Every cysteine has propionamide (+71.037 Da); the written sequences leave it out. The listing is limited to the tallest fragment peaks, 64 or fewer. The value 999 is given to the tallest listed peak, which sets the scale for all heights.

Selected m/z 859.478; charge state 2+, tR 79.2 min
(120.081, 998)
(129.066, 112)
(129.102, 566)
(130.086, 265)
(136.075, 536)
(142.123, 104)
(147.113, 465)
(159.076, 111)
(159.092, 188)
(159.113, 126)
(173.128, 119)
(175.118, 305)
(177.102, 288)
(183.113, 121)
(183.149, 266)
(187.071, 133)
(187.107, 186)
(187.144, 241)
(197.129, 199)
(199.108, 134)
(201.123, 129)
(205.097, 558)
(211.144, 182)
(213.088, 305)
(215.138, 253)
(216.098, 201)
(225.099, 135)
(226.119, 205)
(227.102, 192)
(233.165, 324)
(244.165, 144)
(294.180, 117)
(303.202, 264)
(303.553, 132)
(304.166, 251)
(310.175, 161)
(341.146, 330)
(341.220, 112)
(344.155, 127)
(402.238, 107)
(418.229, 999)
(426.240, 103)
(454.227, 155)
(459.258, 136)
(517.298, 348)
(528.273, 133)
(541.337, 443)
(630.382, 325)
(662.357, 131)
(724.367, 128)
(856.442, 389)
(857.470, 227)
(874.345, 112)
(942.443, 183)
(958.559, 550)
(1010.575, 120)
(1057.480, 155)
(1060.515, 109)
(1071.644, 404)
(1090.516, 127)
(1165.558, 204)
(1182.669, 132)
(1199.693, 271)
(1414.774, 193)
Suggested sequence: GFVSQQLTNLLVN[Deamidated]GVK
Match confidence: 0.99
Mods: deamidation on N13 | Molecular formula: C77H128N20O24 | Theoretical neutral mass: 1716.9410 Da | Protein match: Arginine--tRNA ligase, cytoplasmic (RARS1, A7YW98) | Residues: 169-184 | Species: Bos taurus | Precursor neutral mass: 1716.941 Da
Assigned peaks: y4 = 418.23 | imm F = 120.08 | y1-H2O = 129.10 | b2 = 205.10 | y9 = 958.56 | y1 = 147.11 | y10 = 1071.64 | y5 = 517.30 | y6 = 630.38 | a2 = 177.10 | y11 = 1199.69 | y1-NH3 = 130.09 | y3 = 303.20 | internal LT = 215.14 | b3 = 304.17 | internal LT-CO = 187.14 | internal SQ = 216.10 | internal LT-H2O = 197.13 | internal VS = 187.11 | y11-NH3 = 1182.67 | internal SQQ = 344.16 | internal VS-CO = 159.11 | internal NLL = 341.22

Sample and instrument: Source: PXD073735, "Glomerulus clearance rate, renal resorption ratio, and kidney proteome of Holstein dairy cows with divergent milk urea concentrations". The sample analysed here came from Bos taurus. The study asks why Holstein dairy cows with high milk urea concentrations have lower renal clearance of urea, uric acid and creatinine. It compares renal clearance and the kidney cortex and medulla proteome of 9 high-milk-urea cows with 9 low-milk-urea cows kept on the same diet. Conditions of this sample: strain: German Holstein; material: kidney cortex and medulla; medium: total mixed ration, 15% crude protein. Enzyme: trypsin. Source instrument: Q Exactive HF.